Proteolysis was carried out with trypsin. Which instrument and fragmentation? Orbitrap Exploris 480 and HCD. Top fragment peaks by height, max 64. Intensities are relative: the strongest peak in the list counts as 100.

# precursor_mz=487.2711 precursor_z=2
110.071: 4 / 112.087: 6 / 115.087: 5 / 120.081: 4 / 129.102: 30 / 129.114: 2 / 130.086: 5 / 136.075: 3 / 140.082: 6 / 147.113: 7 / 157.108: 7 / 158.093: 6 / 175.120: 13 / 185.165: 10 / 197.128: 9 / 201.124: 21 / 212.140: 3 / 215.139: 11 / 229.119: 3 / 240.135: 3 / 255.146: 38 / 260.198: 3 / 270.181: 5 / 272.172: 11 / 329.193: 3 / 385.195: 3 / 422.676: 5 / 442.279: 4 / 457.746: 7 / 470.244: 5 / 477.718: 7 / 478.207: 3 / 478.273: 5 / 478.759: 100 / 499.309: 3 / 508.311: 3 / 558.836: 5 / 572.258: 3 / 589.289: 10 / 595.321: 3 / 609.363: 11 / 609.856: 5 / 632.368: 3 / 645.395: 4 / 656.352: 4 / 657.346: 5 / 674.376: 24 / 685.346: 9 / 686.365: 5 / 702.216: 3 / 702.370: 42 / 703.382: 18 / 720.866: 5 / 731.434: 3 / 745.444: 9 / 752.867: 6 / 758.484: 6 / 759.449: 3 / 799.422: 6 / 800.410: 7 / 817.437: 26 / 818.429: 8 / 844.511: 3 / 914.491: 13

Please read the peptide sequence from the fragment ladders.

The precursor ion (m/z 487.2711, charge 2+) has a neutral mass of 972.528 Da.

y series | from C-terminus | start H2O + H+ (19.018):
y1 175.120: +156.102 = R
y2 272.172: +97.052 = P
y4 442.279: +170.107 = tentatively A + V, or G + L/I, order unknown
y6 703.382: +261.103 = tentatively F + N, order unknown
y7 817.437: +114.055 = N
How far from the last y ion to MH+? 156.10 = R

Reading the b ions from the N-terminus, with a proton (1.007) as the start:
b ion 385.195: +384.188 = residues left unassigned
b ion 589.289: +204.094 = tentatively F + G, order unknown
b ion 702.370: +113.081 = L/I
b ion 799.422: +97.052 = P
From the end of the b ladder to the whole peptide (MH+, less water): 156.10 = R

Given the precursor mass, the b ion at 385.195 and the y ion at 703.382 break bonds that are 114.03 apart: N
Given the precursor mass, the b ion at 385.195 and the y ion at 442.279 break bonds that are 147.07 apart: F
Given the precursor mass, the b ion at 589.289 and the y ion at 442.279 break bonds that are 57.03 apart: G

The matched sequence, RNNFGLPR, has a theoretical mass of 972.525 Da. The mass differences alone cannot distinguish L from I.

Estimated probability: 99%
Annotated peaks: 112.087 = imm(R-NH3); 120.081 = imm(F); 129.114 = a1; 157.108 = y1-H2O; 158.093 = y1-NH3; 175.120 = y1; 255.146 = y2-NH3; 272.172 = y2; 385.195 = b3; 442.279 = y4; 478.273 = p-H2O²⁺; 478.759 = p-NH3²⁺; 572.258 = b5-NH3; 589.289 = b5; 674.376 = a6; 685.346 = b6-NH3; 686.365 = y6-NH3; 702.370 = b6; 703.382 = y6; 799.422 = b7; 800.410 = y7-NH3; 817.437 = y7